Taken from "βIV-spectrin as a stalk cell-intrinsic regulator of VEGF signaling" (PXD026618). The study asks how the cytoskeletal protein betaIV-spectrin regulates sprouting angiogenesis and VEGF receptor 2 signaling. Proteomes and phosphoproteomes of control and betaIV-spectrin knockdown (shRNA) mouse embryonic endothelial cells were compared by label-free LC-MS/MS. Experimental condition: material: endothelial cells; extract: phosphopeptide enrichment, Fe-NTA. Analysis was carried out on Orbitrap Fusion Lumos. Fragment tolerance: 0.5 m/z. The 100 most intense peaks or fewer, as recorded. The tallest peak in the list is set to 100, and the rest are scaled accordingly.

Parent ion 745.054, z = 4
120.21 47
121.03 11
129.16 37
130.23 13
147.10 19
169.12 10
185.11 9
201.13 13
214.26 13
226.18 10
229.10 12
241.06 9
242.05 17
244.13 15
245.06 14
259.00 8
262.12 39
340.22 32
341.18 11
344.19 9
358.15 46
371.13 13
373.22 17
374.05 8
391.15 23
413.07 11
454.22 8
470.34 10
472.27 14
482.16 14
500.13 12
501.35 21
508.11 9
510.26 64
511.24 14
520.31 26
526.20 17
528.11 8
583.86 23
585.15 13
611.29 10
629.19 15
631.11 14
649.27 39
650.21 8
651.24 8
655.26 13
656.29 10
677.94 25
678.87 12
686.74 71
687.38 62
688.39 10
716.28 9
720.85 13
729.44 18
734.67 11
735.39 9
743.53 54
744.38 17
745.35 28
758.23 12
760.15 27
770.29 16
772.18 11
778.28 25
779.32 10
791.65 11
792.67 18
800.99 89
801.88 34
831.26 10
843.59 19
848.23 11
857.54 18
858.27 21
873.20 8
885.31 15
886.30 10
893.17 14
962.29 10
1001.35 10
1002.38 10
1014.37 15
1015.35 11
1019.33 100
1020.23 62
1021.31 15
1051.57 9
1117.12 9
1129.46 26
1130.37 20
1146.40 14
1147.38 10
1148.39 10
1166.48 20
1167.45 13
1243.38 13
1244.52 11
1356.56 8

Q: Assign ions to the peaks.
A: [(147.10, "y(1) +K"), (262.12, "y(2) +D"), (391.15, "y(3) +E"), (520.31, "y(4) +E"), (649.27, "y(5) +E"), (778.28, "y(6) +E"), (358.15, "b(4)"), (526.20, "b(6) +PA"), (770.29, "b(8) +ED"), (885.31, "b(9) +D"), (1014.37, "b(10) +E"), (1129.46, "b(11) +D"), (686.74, "b(13)++ +KD"), (800.99, "b(15)++ +ID"), (857.54, "b(16)++ +L"), (244.13, "y(2)-H2O"), (962.29, "y(8)-H3PO4"), (1019.33, "y(9)-H3PO4"), (510.26, "y(9)-H3PO4++"), (1166.48, "y(10)-H3PO4"), (169.12, "b(2)-NH3"), (340.22, "b(4)-H2O"), (677.94, "b(13)-H2O++"), (1051.57, "b(20)-H3PO4++"), (229.10, "a(3)"), (129.16, "b(3)++ or y(1)-H2O"), (655.26, "b(7) or y(16)+++"), (720.85, "precursor-H3PO4++++"), (120.21, "immonium F"), (650.21, "y(5) iso1"), (779.32, "y(6) iso1"), (886.30, "b(9) iso1"), (1015.35, "b(10) iso1"), (1020.23, "y(9)-H3PO4 iso1"), (1130.37, "b(11) iso1"), (1167.45, "y(10)-H3PO4 iso1")]

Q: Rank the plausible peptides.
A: KGATPAEDDEDKDIDLFGS(ph)DEEEEDK
Estimated probability: 99%

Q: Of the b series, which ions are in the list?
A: b4, b6, b8, b9, b10, b11, b13, b15 and b16.

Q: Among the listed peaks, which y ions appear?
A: y1, y2, y3, y4, y5 and y6.

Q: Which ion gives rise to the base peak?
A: The identity of the m/z 1019.33 peak is y(9)-H3PO4: the last 9 residues (GSDEEEEDK), charge 1+ after loss of phosphoric acid.